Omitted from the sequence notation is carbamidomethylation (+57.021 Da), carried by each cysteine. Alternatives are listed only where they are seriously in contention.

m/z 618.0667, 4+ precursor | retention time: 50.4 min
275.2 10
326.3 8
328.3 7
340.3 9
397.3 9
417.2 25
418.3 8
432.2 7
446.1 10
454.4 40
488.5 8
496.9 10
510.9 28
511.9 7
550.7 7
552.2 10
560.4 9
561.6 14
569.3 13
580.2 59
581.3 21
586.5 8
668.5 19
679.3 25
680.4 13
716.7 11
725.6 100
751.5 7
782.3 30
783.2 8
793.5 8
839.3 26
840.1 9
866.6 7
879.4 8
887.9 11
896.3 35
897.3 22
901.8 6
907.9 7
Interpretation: HHAAYVNNLNVVEEKYQEALK, probability 99%
Precursor mass error: -2.9 ppm | Share of listed intensity explained: 76% | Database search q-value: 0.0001 | Neutral mass: 2468.238 Da
Peak assignments: y(6) = 751.5; y(7) = 879.4; y(9)^2 = 569.3; y(11)^2 = 668.5; y(11)^3 = 446.1; y(12)^2 = 725.6; y(13)^2 = 782.3; y(14)^2 = 839.3; y(15)^2 = 896.3; b(2) = 275.2; b(4) = 417.2; b(5) = 580.2; b(6) = 679.3; b(6)^2 = 340.3; b(7) = 793.5; b(7)^2 = 397.3; b(8)^2 = 454.4; b(9)^2 = 510.9; a(5) = 552.2; b(4) M+1 = 418.3; b(5) M+1 = 581.3; b(6) M+1 = 680.4

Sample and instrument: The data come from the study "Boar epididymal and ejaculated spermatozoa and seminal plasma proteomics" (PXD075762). Sample organism: Sus scrofa domesticus. Experimental condition: strain: Pietrain; material: epididymal spermatozoa; health: mature fertile; fraction: gel band 14; extract: SDS extraction, SDS-PAGE in-gel tryptic digest. The peptides result from digestion with trypsin. Mass spectrometer LTQ Orbitrap Velos, fragmentation CID. Fragments were measured at unit resolution, so match them within 0.5 m/z.